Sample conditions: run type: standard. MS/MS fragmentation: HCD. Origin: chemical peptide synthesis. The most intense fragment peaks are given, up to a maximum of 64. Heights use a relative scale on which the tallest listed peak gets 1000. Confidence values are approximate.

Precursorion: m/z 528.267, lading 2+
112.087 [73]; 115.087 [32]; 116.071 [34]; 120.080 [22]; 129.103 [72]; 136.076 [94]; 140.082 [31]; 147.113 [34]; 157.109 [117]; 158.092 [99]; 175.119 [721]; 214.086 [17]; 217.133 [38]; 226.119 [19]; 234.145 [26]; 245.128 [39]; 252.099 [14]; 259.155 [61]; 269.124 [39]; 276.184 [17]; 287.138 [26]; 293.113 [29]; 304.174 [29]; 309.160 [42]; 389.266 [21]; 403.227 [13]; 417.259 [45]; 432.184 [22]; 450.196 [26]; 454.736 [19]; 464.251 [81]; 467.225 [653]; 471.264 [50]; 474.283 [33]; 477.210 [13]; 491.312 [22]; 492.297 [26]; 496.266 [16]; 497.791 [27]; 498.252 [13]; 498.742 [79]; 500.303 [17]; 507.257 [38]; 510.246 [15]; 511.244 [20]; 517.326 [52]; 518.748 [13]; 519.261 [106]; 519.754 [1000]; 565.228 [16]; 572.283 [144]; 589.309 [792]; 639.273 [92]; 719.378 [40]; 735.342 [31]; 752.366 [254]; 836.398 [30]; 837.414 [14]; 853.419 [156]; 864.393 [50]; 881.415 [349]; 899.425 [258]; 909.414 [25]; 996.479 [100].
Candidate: RFIGDYER
Estimated confidence: confident, 99%
Mods: none
Chemical formula: C47H70N14O14
Explained intensity: 81%
Bonds covered: 7 of 7
Precursor neutral mass: 1054.519 Da
Order not fixed by the main ion series: none
Interpreted peaks: prec-NH3++ = 519.754 | b5 = 589.309 | y1 = 175.119 | y3 = 467.225 | b7 = 881.415 | y7 = 899.425 | b6 = 752.366 | a7 = 853.419 | b5-NH3 = 572.283 | y1-H2O = 157.109 | prec-H2O++ = 519.261 | y1-NH3 = 158.092 | immonium Y = 136.076 | y5 = 639.273 | immonium R-NH3 = 112.087 | b7-NH3 = 864.393 | b3 = 417.259 | b4 = 474.283 | b6-NH3 = 735.342 | internal YE = 293.113 | b2 = 304.174 | y2-NH3 = 287.138 | y3-NH3 = 450.196 | immonium F = 120.080 | a3 = 389.266 | a2 = 276.184 | y4-NH3 = 565.228